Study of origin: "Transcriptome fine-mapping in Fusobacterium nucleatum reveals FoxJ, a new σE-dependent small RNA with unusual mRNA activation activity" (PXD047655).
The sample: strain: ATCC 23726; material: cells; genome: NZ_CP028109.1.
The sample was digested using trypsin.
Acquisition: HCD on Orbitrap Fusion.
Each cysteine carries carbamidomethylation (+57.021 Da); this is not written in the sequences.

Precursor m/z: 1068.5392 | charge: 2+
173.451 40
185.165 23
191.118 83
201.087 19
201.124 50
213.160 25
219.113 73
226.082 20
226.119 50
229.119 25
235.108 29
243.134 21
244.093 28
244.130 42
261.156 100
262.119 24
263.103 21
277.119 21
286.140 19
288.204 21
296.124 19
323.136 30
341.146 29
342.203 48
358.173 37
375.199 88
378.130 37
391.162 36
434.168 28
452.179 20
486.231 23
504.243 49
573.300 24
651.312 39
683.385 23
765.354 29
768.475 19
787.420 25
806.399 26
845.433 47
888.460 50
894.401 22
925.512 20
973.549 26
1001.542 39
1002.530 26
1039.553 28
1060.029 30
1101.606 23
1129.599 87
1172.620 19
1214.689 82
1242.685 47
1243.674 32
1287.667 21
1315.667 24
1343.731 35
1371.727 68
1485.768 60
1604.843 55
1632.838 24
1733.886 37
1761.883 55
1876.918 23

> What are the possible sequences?
AFLDGIDRIQIENFENNK
Conf.: 0.99

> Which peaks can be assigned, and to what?
a2 at 191.12, internal-LD-CO at 201.12, b2 at 219.11, internal-EN-H2O at 226.08, internal-LD at 229.12, internal-IE at 243.13, internal-EN at 244.09, y2-NH3 at 244.13, y2 at 261.16, internal-NF at 262.12, internal-FE at 277.12, internal-LDG at 286.14, y3-NH3 at 358.17, y3 at 375.20, internal-ENF at 391.16, b5-H2O at 486.23, b5 at 504.24, y5 at 651.31, y6 at 765.35, y14++ at 845.43, b8 at 888.46, y7 at 894.40, a9 at 973.55, b9 at 1001.54, p-NH3++ at 1060.03, a10 at 1101.61, b10 at 1129.60, a11 at 1214.69, b11 at 1242.69, a12 at 1343.73, b12 at 1371.73, b13 at 1485.77, a14 at 1604.84, b14 at 1632.84, a15 at 1733.89, b15 at 1761.88

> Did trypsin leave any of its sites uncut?
The number of missed sites is 1: after R8.

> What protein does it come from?
MORN repeat protein (HMPREF0397_1393, D5RDV8), residues 151 to 168.